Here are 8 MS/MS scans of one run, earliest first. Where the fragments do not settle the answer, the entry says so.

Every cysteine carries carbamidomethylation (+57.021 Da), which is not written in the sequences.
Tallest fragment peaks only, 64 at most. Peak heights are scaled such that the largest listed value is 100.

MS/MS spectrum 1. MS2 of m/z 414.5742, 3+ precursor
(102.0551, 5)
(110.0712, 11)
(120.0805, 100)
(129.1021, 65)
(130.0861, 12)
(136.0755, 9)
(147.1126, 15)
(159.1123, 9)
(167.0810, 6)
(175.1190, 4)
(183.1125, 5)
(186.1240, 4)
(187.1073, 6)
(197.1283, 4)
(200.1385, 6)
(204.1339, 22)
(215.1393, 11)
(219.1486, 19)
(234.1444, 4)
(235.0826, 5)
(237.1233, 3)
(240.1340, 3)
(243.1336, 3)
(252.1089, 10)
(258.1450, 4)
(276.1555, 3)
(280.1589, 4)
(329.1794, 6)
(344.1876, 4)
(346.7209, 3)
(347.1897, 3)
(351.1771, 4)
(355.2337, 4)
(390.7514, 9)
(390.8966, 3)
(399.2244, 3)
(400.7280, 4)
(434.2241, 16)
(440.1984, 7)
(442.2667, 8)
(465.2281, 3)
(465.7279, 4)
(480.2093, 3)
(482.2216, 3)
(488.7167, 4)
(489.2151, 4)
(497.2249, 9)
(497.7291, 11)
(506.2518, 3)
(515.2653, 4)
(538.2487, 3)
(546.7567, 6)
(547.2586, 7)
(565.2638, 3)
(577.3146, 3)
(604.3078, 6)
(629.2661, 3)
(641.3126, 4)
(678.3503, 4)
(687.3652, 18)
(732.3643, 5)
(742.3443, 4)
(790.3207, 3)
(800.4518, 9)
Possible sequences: unknown
Observed mass: 1240.701 Da

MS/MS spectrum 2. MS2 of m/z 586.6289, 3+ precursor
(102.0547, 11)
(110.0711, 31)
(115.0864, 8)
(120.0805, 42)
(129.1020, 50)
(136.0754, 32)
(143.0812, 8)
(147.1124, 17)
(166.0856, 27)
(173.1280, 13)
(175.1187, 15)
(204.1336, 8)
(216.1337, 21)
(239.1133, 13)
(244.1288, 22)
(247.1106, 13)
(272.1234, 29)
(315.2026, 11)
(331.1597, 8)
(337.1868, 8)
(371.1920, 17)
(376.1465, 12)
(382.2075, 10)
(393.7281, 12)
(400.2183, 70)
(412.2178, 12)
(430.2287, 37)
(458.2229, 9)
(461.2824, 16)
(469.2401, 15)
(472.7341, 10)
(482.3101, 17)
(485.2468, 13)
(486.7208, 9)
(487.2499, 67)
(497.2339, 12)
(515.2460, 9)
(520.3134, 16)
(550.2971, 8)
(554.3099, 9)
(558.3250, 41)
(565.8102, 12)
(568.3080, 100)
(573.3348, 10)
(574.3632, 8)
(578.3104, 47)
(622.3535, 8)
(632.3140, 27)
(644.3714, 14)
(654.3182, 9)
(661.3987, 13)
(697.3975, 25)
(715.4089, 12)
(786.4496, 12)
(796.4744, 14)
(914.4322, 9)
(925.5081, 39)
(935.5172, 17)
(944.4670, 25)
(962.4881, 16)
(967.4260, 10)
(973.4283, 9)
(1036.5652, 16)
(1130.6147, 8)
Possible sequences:
1. RNDVFYGDESITGKR via the M+1 peak	good
Explained intensity: 17% | Observed mass: 1756.865 Da (M+1 peak)
What each peak is:
(102.0547, 11) [immonium E]
(110.0711, 31) [?]
(115.0864, 8) [?]
(120.0805, 42) [immonium F]
(129.1020, 50) [?]
(136.0754, 32) [immonium Y]
(143.0812, 8) [?]
(147.1124, 17) [?]
(166.0856, 27) [?]
(173.1280, 13) [?]
(175.1187, 15) [y1]
(204.1336, 8) [?]
(216.1337, 21) [?]
(239.1133, 13) [?]
(244.1288, 22) [?]
(247.1106, 13) [?]
(272.1234, 29) [?]
(315.2026, 11) [?]
(331.1597, 8) [?]
(337.1868, 8) [?]
(371.1920, 17) [?]
(376.1465, 12) [?]
(382.2075, 10) [?]
(393.7281, 12) [?]
(400.2183, 70) [?]
(412.2178, 12) [?]
(430.2287, 37) [?]
(458.2229, 9) [?]
(461.2824, 16) [y4]
(469.2401, 15) [?]
(472.7341, 10) [?]
(482.3101, 17) [?]
(485.2468, 13) [b4]
(486.7208, 9) [?]
(487.2499, 67) [?]
(497.2339, 12) [?]
(515.2460, 9) [?]
(520.3134, 16) [?]
(550.2971, 8) [?]
(554.3099, 9) [?]
(558.3250, 41) [?]
(565.8102, 12) [?]
(568.3080, 100) [?]
(573.3348, 10) [?]
(574.3632, 8) [y5]
(578.3104, 47) [?]
(622.3535, 8) [?]
(632.3140, 27) [b5]
(644.3714, 14) [y6-NH3]
(654.3182, 9) [?]
(661.3987, 13) [y6]
(697.3975, 25) [?]
(715.4089, 12) [?]
(786.4496, 12) [?]
(796.4744, 14) [?]
(914.4322, 9) [?]
(925.5081, 39) [?]
(935.5172, 17) [?]
(944.4670, 25) [?]
(962.4881, 16) [y9]
(967.4260, 10) [b8]
(973.4283, 9) [?]
(1036.5652, 16) [?]
(1130.6147, 8) [?]

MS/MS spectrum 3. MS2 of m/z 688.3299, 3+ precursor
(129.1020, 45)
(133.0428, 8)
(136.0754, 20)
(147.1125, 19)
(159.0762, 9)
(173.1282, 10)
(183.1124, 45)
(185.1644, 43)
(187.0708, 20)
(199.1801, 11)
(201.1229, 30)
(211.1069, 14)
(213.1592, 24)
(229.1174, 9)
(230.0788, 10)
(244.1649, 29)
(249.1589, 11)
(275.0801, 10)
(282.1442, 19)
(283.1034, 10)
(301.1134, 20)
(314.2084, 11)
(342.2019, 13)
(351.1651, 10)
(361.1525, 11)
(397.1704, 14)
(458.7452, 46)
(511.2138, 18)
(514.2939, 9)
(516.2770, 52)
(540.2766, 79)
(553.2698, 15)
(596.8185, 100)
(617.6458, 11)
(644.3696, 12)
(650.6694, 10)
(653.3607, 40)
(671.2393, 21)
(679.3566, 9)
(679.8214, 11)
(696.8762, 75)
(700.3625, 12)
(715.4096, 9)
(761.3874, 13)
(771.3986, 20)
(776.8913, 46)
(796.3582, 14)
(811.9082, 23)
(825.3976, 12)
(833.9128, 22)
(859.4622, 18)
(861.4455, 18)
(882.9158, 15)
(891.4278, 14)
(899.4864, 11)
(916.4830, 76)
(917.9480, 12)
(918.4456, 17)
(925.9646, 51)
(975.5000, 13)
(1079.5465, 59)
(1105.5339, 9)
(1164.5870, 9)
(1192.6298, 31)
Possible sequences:
1. EVAD[-18.0106]NCSILYGGSAKPSNAK	fair
2. E[-18.0106]VADNCSILYGGSAKPSNAK	speculative
Positional isomers that this scan does not fully resolve.
Observed mass: 2061.968 Da
What each peak is for the leading candidate:
(129.1020, 45) [y1-H2O]
(133.0428, 8) [immonium C(cam)]
(136.0754, 20) [immonium Y]
(147.1125, 19) [y1]
(159.0762, 9) [int(SA)]
(173.1282, 10) [?]
(183.1124, 45) [?]
(185.1644, 43) [?]
(187.0708, 20) [?]
(199.1801, 11) [?]
(201.1229, 30) [a2]
(211.1069, 14) [b2-H2O]
(213.1592, 24) [?]
(229.1174, 9) [b2]
(230.0788, 10) [?]
(244.1649, 29) [?]
(249.1589, 11) [?]
(275.0801, 10) [int(NC)]
(282.1442, 19) [b3-H2O]
(283.1034, 10) [int(AD[-18.0106]N)]
(301.1134, 20) [?]
(314.2084, 11) [int(SIL)]
(342.2019, 13) [?]
(351.1651, 10) [?]
(361.1525, 11) [int(CSI)]
(397.1704, 14) [b4]
(458.7452, 46) [y10^2+]
(511.2138, 18) [b5]
(514.2939, 9) [?]
(516.2770, 52) [y5]
(540.2766, 79) [y11^2+]
(553.2698, 15) [?]
(596.8185, 100) [y12^2+]
(617.6458, 11) [?]
(644.3696, 12) [y6]
(650.6694, 10) [?]
(653.3607, 40) [y13^2+]
(671.2393, 21) [b6]
(679.3566, 9) [?]
(679.8214, 11) [?]
(696.8762, 75) [y14^2+]
(700.3625, 12) [?]
(715.4096, 9) [y7]
(761.3874, 13) [?]
(771.3986, 20) [?]
(776.8913, 46) [y15^2+]
(796.3582, 14) [?]
(811.9082, 23) [?]
(825.3976, 12) [y16-NH3^2+]
(833.9128, 22) [y16^2+]
(859.4622, 18) [y9]
(861.4455, 18) [?]
(882.9158, 15) [?]
(891.4278, 14) [?]
(899.4864, 11) [?]
(916.4830, 76) [y10]
(917.9480, 12) [y18^2+]
(918.4456, 17) [y18^2+ iso1]
(925.9646, 51) [?]
(975.5000, 13) [?]
(1079.5465, 59) [y11]
(1105.5339, 9) [?]
(1164.5870, 9) [?]
(1192.6298, 31) [y12]

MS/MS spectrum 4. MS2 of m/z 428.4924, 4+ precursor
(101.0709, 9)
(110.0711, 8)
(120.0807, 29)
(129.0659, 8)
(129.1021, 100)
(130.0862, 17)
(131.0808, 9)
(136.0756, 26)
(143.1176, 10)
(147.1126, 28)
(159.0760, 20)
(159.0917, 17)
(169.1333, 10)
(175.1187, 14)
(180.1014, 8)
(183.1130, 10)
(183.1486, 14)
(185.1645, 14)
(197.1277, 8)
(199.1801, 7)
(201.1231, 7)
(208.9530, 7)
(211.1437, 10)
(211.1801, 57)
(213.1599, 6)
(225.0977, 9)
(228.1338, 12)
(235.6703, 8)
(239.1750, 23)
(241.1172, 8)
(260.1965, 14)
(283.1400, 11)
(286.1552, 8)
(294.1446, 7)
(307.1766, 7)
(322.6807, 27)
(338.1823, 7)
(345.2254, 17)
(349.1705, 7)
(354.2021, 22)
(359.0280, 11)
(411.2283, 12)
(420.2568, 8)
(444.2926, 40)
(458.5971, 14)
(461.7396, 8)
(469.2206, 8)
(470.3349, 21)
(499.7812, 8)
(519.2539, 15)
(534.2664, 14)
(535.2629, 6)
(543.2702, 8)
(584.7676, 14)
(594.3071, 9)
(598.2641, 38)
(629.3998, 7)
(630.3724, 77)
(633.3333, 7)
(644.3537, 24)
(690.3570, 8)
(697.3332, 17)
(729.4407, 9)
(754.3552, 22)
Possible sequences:
1. QNIN[-17.0265]GDKFNVKPILK	speculative
2. QNINGDKFN[-17.0265]VKPILK	speculative
Positional isomers that this scan does not fully resolve.
Observed mass: 1709.940 Da
What each peak is for the leading candidate:
(101.0709, 9) [a1]
(110.0711, 8) [?]
(120.0807, 29) [immonium F]
(129.0659, 8) [?]
(129.1021, 100) [y1-H2O]
(130.0862, 17) [y1-NH3]
(131.0808, 9) [?]
(136.0756, 26) [?]
(143.1176, 10) [?]
(147.1126, 28) [y1]
(159.0760, 20) [?]
(159.0917, 17) [?]
(169.1333, 10) [?]
(175.1187, 14) [?]
(180.1014, 8) [?]
(183.1130, 10) [?]
(183.1486, 14) [?]
(185.1645, 14) [?]
(197.1277, 8) [?]
(199.1801, 7) [?]
(201.1231, 7) [?]
(208.9530, 7) [?]
(211.1437, 10) [?]
(211.1801, 57) [?]
(213.1599, 6) [?]
(225.0977, 9) [b2-H2O]
(228.1338, 12) [?]
(235.6703, 8) [y4^2+]
(239.1750, 23) [?]
(241.1172, 8) [?]
(260.1965, 14) [y2]
(283.1400, 11) [?]
(286.1552, 8) [?]
(294.1446, 7) [?]
(307.1766, 7) [?]
(322.6807, 27) [?]
(338.1823, 7) [b3-H2O]
(345.2254, 17) [?]
(349.1705, 7) [?]
(354.2021, 22) [?]
(359.0280, 11) [?]
(411.2283, 12) [?]
(420.2568, 8) [y11^3+]
(444.2926, 40) [?]
(458.5971, 14) [?]
(461.7396, 8) [?]
(469.2206, 8) [?]
(470.3349, 21) [y4]
(499.7812, 8) [?]
(519.2539, 15) [?]
(534.2664, 14) [?]
(535.2629, 6) [?]
(543.2702, 8) [?]
(584.7676, 14) [?]
(594.3071, 9) [?]
(598.2641, 38) [?]
(629.3998, 7) [?]
(630.3724, 77) [?]
(633.3333, 7) [?]
(644.3537, 24) [?]
(690.3570, 8) [?]
(697.3332, 17) [?]
(729.4407, 9) [?]
(754.3552, 22) [?]

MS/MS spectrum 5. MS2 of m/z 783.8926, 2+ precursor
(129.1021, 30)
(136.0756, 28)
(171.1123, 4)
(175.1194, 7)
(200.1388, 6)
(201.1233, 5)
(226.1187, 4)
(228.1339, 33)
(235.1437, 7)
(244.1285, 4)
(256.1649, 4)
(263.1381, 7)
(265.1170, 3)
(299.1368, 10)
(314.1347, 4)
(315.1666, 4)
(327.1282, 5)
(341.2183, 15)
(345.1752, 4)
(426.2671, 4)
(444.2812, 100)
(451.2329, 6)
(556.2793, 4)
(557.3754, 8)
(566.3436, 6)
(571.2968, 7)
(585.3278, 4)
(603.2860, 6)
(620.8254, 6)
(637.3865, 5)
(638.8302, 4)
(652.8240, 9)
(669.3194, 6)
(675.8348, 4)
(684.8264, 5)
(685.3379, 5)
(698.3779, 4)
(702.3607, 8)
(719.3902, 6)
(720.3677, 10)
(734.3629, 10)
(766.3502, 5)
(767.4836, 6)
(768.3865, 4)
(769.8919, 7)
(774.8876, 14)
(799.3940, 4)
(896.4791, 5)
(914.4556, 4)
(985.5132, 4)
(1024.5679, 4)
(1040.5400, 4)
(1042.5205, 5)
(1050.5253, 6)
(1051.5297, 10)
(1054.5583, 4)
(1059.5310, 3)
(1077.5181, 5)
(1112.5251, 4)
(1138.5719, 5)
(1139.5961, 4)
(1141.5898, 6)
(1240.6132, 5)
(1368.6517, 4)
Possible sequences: unknown
Observed mass: 1565.771 Da

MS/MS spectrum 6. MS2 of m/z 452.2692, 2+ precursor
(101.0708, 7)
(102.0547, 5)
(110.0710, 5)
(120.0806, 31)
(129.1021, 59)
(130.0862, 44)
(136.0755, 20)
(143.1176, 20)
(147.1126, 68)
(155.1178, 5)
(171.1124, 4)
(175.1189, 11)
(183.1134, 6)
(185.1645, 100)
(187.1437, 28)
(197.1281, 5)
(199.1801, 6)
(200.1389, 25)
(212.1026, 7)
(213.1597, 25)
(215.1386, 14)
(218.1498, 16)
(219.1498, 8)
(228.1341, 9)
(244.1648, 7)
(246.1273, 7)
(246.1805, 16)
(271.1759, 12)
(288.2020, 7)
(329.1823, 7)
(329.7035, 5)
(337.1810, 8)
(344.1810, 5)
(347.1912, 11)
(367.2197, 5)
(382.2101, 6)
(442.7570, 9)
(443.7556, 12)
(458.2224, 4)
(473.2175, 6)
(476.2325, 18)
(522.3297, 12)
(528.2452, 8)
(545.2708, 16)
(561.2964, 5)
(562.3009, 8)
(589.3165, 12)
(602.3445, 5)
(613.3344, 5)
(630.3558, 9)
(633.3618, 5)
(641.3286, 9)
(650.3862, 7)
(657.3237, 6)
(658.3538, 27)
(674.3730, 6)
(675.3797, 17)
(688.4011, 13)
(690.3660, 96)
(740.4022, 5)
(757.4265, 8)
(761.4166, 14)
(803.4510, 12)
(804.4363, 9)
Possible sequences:
1. GLT[-18.0106]QYLVK	good
Mass error: +1.4 ppm | Explained intensity: 37% | Observed mass: 902.524 Da
What each peak is:
(101.0708, 7) [immonium Q]
(102.0547, 5) [?]
(110.0710, 5) [?]
(120.0806, 31) [?]
(129.1021, 59) [y1-H2O]
(130.0862, 44) [y1-NH3]
(136.0755, 20) [immonium Y]
(143.1176, 20) [a2]
(147.1126, 68) [y1]
(155.1178, 5) [?]
(171.1124, 4) [b2]
(175.1189, 11) [?]
(183.1134, 6) [?]
(185.1645, 100) [?]
(187.1437, 28) [?]
(197.1281, 5) [?]
(199.1801, 6) [?]
(200.1389, 25) [?]
(212.1026, 7) [?]
(213.1597, 25) [?]
(215.1386, 14) [?]
(218.1498, 16) [?]
(219.1498, 8) [?]
(228.1341, 9) [?]
(244.1648, 7) [?]
(246.1273, 7) [?]
(246.1805, 16) [y2]
(271.1759, 12) [?]
(288.2020, 7) [?]
(329.1823, 7) [?]
(329.7035, 5) [?]
(337.1810, 8) [?]
(344.1810, 5) [?]
(347.1912, 11) [?]
(367.2197, 5) [y6^2+]
(382.2101, 6) [b4]
(442.7570, 9) [?]
(443.7556, 12) [precursor-NH3^2+]
(458.2224, 4) [?]
(473.2175, 6) [?]
(476.2325, 18) [?]
(522.3297, 12) [y4]
(528.2452, 8) [b5-NH3]
(545.2708, 16) [b5]
(561.2964, 5) [?]
(562.3009, 8) [?]
(589.3165, 12) [?]
(602.3445, 5) [?]
(613.3344, 5) [?]
(630.3558, 9) [a6]
(633.3618, 5) [y5-NH3]
(641.3286, 9) [b6-NH3]
(650.3862, 7) [y5]
(657.3237, 6) [?]
(658.3538, 27) [b6]
(674.3730, 6) [?]
(675.3797, 17) [?]
(688.4011, 13) [?]
(690.3660, 96) [?]
(740.4022, 5) [b7-NH3]
(757.4265, 8) [b7]
(761.4166, 14) [?]
(803.4510, 12) [?]
(804.4363, 9) [?]

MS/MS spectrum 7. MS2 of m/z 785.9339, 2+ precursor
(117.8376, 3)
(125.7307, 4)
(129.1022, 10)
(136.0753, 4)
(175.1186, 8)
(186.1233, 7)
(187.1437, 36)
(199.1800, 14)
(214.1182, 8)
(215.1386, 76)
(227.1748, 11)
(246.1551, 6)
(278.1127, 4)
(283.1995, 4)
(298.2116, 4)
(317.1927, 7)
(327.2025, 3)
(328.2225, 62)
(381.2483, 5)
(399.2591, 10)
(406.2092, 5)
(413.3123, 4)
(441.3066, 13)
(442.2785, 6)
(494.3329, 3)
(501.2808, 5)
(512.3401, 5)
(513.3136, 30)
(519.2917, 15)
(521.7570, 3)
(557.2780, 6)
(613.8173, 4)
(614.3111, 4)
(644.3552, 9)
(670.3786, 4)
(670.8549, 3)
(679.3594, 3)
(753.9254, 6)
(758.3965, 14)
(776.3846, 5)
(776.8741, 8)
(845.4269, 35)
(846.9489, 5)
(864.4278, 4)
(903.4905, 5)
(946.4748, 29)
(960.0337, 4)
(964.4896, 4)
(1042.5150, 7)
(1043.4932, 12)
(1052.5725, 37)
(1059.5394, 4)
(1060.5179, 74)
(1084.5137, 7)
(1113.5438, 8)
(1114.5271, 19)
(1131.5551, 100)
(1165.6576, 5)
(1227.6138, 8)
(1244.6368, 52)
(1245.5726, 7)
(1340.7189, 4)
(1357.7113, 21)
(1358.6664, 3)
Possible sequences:
1. YNKLPLGDIN[+0.9840]GIPR	fair
Observed mass: 1569.853 Da
What each peak is:
(117.8376, 3) [?]
(125.7307, 4) [?]
(129.1022, 10) [?]
(136.0753, 4) [immonium Y]
(175.1186, 8) [y1]
(186.1233, 7) [?]
(187.1437, 36) [?]
(199.1800, 14) [?]
(214.1182, 8) [?]
(215.1386, 76) [?]
(227.1748, 11) [?]
(246.1551, 6) [?]
(278.1127, 4) [b2]
(283.1995, 4) [?]
(298.2116, 4) [?]
(317.1927, 7) [?]
(327.2025, 3) [?]
(328.2225, 62) [?]
(381.2483, 5) [?]
(399.2591, 10) [?]
(406.2092, 5) [b3]
(413.3123, 4) [?]
(441.3066, 13) [?]
(442.2785, 6) [y4]
(494.3329, 3) [?]
(501.2808, 5) [b4-H2O]
(512.3401, 5) [?]
(513.3136, 30) [?]
(519.2917, 15) [b4]
(521.7570, 3) [?]
(557.2780, 6) [?]
(613.8173, 4) [?]
(614.3111, 4) [?]
(644.3552, 9) [?]
(670.3786, 4) [?]
(670.8549, 3) [?]
(679.3594, 3) [?]
(753.9254, 6) [?]
(758.3965, 14) [?]
(776.3846, 5) [?]
(776.8741, 8) [?]
(845.4269, 35) [?]
(846.9489, 5) [?]
(864.4278, 4) [?]
(903.4905, 5) [?]
(946.4748, 29) [?]
(960.0337, 4) [?]
(964.4896, 4) [?]
(1042.5150, 7) [?]
(1043.4932, 12) [?]
(1052.5725, 37) [y10]
(1059.5394, 4) [?]
(1060.5179, 74) [?]
(1084.5137, 7) [?]
(1113.5438, 8) [?]
(1114.5271, 19) [?]
(1131.5551, 100) [?]
(1165.6576, 5) [y11]
(1227.6138, 8) [?]
(1244.6368, 52) [?]
(1245.5726, 7) [?]
(1340.7189, 4) [?]
(1357.7113, 21) [?]
(1358.6664, 3) [?]

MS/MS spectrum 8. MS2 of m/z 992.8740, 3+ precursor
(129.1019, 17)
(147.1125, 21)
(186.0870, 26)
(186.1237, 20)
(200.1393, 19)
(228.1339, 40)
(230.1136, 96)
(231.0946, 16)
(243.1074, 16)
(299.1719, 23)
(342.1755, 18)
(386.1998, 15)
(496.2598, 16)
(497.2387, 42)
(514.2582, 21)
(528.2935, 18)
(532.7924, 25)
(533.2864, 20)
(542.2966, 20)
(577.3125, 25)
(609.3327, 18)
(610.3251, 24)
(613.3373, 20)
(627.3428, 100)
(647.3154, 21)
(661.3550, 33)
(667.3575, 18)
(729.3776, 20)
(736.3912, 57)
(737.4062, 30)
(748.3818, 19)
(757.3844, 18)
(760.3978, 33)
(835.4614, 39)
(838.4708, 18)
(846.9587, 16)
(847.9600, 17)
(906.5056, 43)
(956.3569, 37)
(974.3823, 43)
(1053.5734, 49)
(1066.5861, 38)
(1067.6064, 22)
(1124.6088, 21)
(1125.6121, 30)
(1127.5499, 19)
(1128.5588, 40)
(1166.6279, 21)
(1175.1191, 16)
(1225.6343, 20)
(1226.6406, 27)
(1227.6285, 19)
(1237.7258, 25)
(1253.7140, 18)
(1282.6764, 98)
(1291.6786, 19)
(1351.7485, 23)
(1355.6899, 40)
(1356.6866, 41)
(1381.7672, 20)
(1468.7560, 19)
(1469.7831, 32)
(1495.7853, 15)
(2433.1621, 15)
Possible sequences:
1. QVASGALPISTGAVVQNVGTAFAVYQAVQK via the M+2 peak	firm
Explained intensity: 52% | Observed mass: 2975.600 Da (M+2 peak)
What each peak is:
(129.1019, 17) [y1-H2O]
(147.1125, 21) [y1]
(186.0870, 26) [?]
(186.1237, 20) [?]
(200.1393, 19) [a2]
(228.1339, 40) [b2]
(230.1136, 96) [int(TGA)]
(231.0946, 16) [?]
(243.1074, 16) [int(QN)]
(299.1719, 23) [b3]
(342.1755, 18) [int(VQN)]
(386.1998, 15) [b4]
(496.2598, 16) [b6-H2O]
(497.2387, 42) [b6-NH3]
(514.2582, 21) [b6]
(528.2935, 18) [?]
(532.7924, 25) [?]
(533.2864, 20) [?]
(542.2966, 20) [?]
(577.3125, 25) [?]
(609.3327, 18) [b7-H2O]
(610.3251, 24) [b7-NH3]
(613.3373, 20) [y11^2+]
(627.3428, 100) [b7]
(647.3154, 21) [?]
(661.3550, 33) [?]
(667.3575, 18) [?]
(729.3776, 20) [?]
(736.3912, 57) [y6]
(737.4062, 30) [?]
(748.3818, 19) [?]
(757.3844, 18) [?]
(760.3978, 33) [?]
(835.4614, 39) [y7]
(838.4708, 18) [?]
(846.9587, 16) [?]
(847.9600, 17) [?]
(906.5056, 43) [y8]
(956.3569, 37) [?]
(974.3823, 43) [?]
(1053.5734, 49) [y9]
(1066.5861, 38) [?]
(1067.6064, 22) [?]
(1124.6088, 21) [y10]
(1125.6121, 30) [y10 iso1]
(1127.5499, 19) [?]
(1128.5588, 40) [?]
(1166.6279, 21) [?]
(1175.1191, 16) [?]
(1225.6343, 20) [y11]
(1226.6406, 27) [y11 iso1]
(1227.6285, 19) [?]
(1237.7258, 25) [?]
(1253.7140, 18) [?]
(1282.6764, 98) [y12]
(1291.6786, 19) [?]
(1351.7485, 23) [b15]
(1355.6899, 40) [?]
(1356.6866, 41) [?]
(1381.7672, 20) [y13]
(1468.7560, 19) [?]
(1469.7831, 32) [?]
(1495.7853, 15) [y14]
(2433.1621, 15) [?]

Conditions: The sample was digested using trypsin. Note that the data were acquired on Orbitrap Exploris 480 with HCD fragmentation.